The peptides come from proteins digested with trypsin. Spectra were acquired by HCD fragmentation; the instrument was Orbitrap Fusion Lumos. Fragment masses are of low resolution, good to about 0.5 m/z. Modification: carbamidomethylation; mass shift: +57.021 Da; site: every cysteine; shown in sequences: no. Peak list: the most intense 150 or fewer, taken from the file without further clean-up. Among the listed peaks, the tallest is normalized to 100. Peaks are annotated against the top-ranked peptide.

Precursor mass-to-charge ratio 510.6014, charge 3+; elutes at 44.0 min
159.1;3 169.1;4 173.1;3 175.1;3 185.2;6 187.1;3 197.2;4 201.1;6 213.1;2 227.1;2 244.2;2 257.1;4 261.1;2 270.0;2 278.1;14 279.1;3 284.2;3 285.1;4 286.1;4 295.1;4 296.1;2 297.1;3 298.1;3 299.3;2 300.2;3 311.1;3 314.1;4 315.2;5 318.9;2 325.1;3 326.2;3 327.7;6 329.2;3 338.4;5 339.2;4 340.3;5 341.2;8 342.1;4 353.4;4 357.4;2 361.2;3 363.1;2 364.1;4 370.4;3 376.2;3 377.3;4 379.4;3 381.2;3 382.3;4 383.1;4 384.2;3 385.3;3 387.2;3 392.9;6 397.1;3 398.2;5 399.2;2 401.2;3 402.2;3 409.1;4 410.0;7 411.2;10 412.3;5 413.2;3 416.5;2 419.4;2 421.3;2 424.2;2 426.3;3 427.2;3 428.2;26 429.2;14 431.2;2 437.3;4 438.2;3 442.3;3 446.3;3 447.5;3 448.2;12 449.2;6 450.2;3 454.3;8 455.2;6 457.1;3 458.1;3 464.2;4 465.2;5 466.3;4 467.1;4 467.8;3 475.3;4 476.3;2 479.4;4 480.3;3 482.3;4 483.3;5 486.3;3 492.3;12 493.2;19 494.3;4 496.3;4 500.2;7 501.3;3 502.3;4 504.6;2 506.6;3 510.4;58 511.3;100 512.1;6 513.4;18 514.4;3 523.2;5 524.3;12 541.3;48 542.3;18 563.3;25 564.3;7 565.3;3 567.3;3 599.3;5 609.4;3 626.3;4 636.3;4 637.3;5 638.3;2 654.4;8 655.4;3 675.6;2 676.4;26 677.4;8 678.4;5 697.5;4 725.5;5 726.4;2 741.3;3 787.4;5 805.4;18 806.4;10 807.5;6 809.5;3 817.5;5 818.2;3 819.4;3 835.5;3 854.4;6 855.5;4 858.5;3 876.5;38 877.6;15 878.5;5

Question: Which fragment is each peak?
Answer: 185.2 -> b2; 278.1 -> y2; 314.1 -> b3; 377.3 -> y3; 428.2 -> b4; 448.2 -> y4; 523.2 -> b5-H2O; 524.3 -> b5-NH3; 541.3 -> b5; 542.3 -> b5 iso1; 563.3 -> y5; 564.3 -> y5 iso1; 637.3 -> b6-NH3; 638.3 -> b6-NH3 iso1; 654.4 -> b6; 655.4 -> b6 iso1; 676.4 -> y6; 677.4 -> y6 iso1; 805.4 -> y7; 806.4 -> y7 iso1; 854.4 -> b8; 855.5 -> b8 iso1; 876.5 -> y8; 877.6 -> y8 iso1

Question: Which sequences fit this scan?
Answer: SPENIIAEIDAVMK (prob. 99%)

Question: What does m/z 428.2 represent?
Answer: You are looking at b4 at m/z 428.2, which corresponds to the first 4 residues (SPEN), charge 1+.

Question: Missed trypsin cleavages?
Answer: There are none.

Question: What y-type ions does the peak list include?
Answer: y2, y3, y4, y5, y6, y7 and y8.